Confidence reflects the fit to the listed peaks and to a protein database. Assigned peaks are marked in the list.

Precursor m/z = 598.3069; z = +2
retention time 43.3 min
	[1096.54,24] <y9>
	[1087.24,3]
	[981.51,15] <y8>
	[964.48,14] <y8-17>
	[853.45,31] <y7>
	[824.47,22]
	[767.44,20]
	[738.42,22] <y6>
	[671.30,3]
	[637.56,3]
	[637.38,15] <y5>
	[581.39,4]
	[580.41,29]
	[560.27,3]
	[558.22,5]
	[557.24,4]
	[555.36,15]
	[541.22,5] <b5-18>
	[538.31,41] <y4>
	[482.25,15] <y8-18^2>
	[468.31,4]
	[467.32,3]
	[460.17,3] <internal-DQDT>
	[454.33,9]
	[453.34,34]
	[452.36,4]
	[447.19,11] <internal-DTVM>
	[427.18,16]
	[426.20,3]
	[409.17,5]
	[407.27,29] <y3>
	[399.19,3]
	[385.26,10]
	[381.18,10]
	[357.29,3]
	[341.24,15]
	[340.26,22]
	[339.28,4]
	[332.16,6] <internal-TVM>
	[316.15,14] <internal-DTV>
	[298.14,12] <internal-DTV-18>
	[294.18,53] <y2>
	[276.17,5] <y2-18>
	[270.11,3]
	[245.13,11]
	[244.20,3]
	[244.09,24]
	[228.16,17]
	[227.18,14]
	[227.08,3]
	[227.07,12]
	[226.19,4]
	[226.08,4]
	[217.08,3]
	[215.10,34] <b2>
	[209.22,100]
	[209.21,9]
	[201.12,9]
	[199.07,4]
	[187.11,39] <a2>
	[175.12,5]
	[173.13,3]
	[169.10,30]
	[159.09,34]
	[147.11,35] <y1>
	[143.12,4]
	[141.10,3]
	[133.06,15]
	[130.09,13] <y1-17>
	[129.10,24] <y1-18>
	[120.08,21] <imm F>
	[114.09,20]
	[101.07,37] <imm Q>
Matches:
- VDQDTVMLFK | very strong, 99%
Elemental formula: C53H86N12O17S | Error: +3.2 ppm | Matched intensity: 47% | Bond coverage: 9 of 9 | Observed mass: 1194.599 Da | Order taken from the database: none

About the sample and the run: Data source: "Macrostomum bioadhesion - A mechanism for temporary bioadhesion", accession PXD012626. Source organism: Macrostomum lignano. Conditions of this sample: strain: DV1; material: tail tissue; extract: deglycosylated. Proteolysis was carried out with trypsin. Data were collected with HCD fragmentation on Q Exactive.